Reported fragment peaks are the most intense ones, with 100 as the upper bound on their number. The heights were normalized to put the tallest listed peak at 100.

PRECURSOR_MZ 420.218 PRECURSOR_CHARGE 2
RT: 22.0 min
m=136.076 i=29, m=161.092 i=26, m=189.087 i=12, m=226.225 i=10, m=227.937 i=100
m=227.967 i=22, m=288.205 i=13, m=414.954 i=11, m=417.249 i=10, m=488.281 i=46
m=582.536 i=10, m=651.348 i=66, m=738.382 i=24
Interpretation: TSYAELR (0.99)
PTMs: none | Molecular formula: C36H58N10O13 | Monoisotopic mass: 838.4185 Da | Cleavages seen: 5 of 6 | Residues whose order the peaks leave open: L6-R7
Peaks accounted for:
- y5, 651.35
- y4, 488.28
- imm. Y, 136.08
- a2, 161.09
- y6, 738.38
- y2, 288.21
- b2, 189.09
- y3, 417.25

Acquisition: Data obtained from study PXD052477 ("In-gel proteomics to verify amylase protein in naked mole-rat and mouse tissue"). The study covers Mus musculus and Heterocephalus glaber. Conditions of this sample: extract: in-gel tryptic digest. The sample was digested using trypsin. The peptide ions were fragmented by HCD; the mass spectrometer was Orbitrap Exploris 480.